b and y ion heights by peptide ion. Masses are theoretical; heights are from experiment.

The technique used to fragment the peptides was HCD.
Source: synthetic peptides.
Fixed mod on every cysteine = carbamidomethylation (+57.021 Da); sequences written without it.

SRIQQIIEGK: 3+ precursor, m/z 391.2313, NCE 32
147.113 226 y1
204.134 999 y2
223.634 27 y4²⁺
243.145 144 b4²⁺
244.140 529 b2
280.176 10 y5²⁺
307.174 57 b5²⁺
333.177 544 y3
357.224 370 b3
446.261 758 y4
485.283 783 b4
559.345 171 y5
613.342 631 b5
687.404 26 y6
726.426 54 b6

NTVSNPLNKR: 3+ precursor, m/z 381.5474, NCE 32
175.119 694 y1
209.132 11 y3²⁺
216.098 92 b2
303.214 90 y2
314.200 799 y5²⁺
315.166 15 b3
371.222 129 y6²⁺
414.738 331 y7²⁺
417.257 578 y3
464.272 74 y8²⁺
530.341 215 y4
627.394 999 y5
741.437 115 y6
828.469 255 y7

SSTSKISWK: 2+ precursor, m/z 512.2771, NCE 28
147.113 569 y1
175.071 423 b2
333.192 129 y2
420.224 286 y3
425.245 999 y7²⁺
439.224 68 b8²⁺
468.761 522 y8²⁺
491.246 149 b5
533.308 229 y4
604.330 218 b6
661.403 207 y5
691.362 198 b7
748.435 543 y6
849.483 618 y7
877.441 187 b8
936.515 82 y8